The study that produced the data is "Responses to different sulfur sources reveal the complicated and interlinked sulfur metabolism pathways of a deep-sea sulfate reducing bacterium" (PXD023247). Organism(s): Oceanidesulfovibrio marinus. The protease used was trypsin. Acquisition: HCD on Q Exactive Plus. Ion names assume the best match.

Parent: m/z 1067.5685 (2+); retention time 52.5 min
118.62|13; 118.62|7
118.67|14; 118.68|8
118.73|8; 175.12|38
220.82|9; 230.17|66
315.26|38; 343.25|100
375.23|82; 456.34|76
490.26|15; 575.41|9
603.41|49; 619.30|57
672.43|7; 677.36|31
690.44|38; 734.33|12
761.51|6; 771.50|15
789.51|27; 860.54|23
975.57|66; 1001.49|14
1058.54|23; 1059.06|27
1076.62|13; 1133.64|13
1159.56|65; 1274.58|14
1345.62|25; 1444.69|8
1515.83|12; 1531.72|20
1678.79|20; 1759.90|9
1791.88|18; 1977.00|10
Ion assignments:
y1	175.12
y3	375.23
y4	490.26
y5	619.30
y6	734.33
y9	1001.49
y11	1159.56
y12	1274.58
y13	1345.62
y14	1444.69
y15	1531.72
y16	1678.79
y17	1791.88
b1	343.25
b2	456.34
b3	603.41
b4	690.44
b5	789.51
b6	860.54
b7	975.57
b8	1076.62
b9	1133.64
b13	1515.83
b15	1759.90
b4-H2O	672.43
b5-H2O	771.50
a1	315.26
a3	575.41
a5	761.51
whole tag	230.17
Best hit: [+229.1629]-ILFSVADTGPGIDEDSLR (very strong, 99%)
Modifications: a TMT 6/10/11-plex tag on the N-terminus | Elemental formula: C91[13C]4H153N22[15N]O32 | Explained intensity: 86%